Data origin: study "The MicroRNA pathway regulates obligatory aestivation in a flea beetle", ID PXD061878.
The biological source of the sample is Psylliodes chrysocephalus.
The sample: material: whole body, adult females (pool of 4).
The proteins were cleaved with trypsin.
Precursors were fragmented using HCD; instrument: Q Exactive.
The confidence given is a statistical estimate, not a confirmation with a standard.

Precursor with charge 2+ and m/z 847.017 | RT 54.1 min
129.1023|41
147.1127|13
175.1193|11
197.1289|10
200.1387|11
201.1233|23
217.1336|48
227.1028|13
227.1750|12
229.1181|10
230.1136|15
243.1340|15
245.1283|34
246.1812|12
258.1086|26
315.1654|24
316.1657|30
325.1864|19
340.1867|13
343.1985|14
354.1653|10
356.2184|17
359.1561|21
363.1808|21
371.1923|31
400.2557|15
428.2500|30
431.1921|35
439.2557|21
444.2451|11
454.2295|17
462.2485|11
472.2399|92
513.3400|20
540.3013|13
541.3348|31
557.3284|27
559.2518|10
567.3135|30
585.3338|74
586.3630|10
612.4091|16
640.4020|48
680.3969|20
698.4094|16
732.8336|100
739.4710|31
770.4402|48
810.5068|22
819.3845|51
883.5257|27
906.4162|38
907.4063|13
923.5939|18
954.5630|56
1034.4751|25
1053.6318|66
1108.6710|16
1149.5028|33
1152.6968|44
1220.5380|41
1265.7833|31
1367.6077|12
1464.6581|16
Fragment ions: [(129.1023, "y1-H2O"), (147.1127, "y1"), (200.1387, "b2"), (246.1812, "y2"), (315.1654, "b3"), (340.1867, "internal-PEL"), (400.2557, "a4"), (428.2500, "b4"), (439.2557, "internal-PELV"), (513.3400, "a5"), (541.3348, "b5"), (612.4091, "a6"), (640.4020, "b6"), (739.4710, "b7"), (770.4402, "y7"), (810.5068, "b8"), (883.5257, "y8"), (923.5939, "b9"), (954.5630, "y9"), (1053.6318, "y10"), (1108.6710, "b11"), (1152.6968, "y11"), (1265.7833, "y12")]
Top candidate: KADILVVAIGQPELVK (prob. 99%)
Calculated monoisotopic mass: 1692.0186 Da | From protein: C-1-tetrahydrofolate synthase, cytoplasmic (PSYICH_LOCUS15104, A0A9P0GLG2) | Protein positions: 238-253 | Precursor neutral mass: 1692.019 Da | Stretches of unproven order: K1-A2, G10-Q11, P12-L14